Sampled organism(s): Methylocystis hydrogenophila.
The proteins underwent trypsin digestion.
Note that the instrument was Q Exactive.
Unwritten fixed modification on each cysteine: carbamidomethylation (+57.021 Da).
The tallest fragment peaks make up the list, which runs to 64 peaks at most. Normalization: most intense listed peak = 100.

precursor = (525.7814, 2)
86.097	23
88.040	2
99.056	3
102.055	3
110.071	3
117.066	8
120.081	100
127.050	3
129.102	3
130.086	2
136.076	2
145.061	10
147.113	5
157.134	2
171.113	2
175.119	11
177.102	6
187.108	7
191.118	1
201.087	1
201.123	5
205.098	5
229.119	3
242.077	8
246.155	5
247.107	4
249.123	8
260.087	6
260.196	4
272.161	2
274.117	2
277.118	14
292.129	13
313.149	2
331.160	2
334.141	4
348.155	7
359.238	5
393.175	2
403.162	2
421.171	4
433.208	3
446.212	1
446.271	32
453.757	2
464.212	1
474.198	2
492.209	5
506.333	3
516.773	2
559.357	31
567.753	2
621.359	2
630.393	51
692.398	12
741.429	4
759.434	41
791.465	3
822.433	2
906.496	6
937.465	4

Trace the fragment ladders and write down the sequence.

Precursor m/z 525.7814, charge 2+, neutral mass 1049.548 Da.

y ladder as read from the C-terminus, with water plus a proton (19.018) as the base:
y1 175.119: +156.101 = R
y2 246.155: +71.036 = A
y3 359.238: +113.083 = L/I
y4 446.271: +87.033 = S
y5 559.357: +113.086 = L/I
y6 630.393: +71.036 = A
y7 759.434: +129.041 = E
y8 906.496: +147.062 = F
Step from the final y ion to the whole peptide (MH+): 144.06 = perhaps G + S (order unknown)

b series, reading in from the N-terminus, initial value a proton (1.007):
b2 145.061: +144.054 = perhaps G + S (order unknown)
b3 292.129: +147.068 = F
b4 421.171: +129.042 = E
b5 492.209: +71.038 = A

From these steps alone: [144.054 Da]FEALSLAR. Any L could be I.

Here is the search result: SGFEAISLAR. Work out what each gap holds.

SG accounts for the 144.054 gap (calc. 144.053).
Whole peptide: calculated 1049.551 Da, measured 1049.548.

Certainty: 0.99
Ion assignments: L/I immonium 86.10, E immonium 102.06, a2 117.07, F immonium 120.08, b2-H2O 127.05, b2 145.06, y1 175.12, internal GF-CO 177.10, internal EA 201.09, internal IS 201.12, internal GF 205.10, y2 246.16, internal FE-CO 249.12, internal AIS 272.16, b3-H2O 274.12, internal FE 277.12, b3 292.13, internal GFE 334.14, internal FEA 348.16, y3 359.24, a4 393.18, b4-H2O 403.16, b4 421.17, y4 446.27, y8++ 453.76, a5 464.21, b5-H2O 474.20, b5 492.21, parent-H2O++ 516.77, y5 559.36, y6 630.39, y7-H2O 741.43, y7 759.43, y8 906.50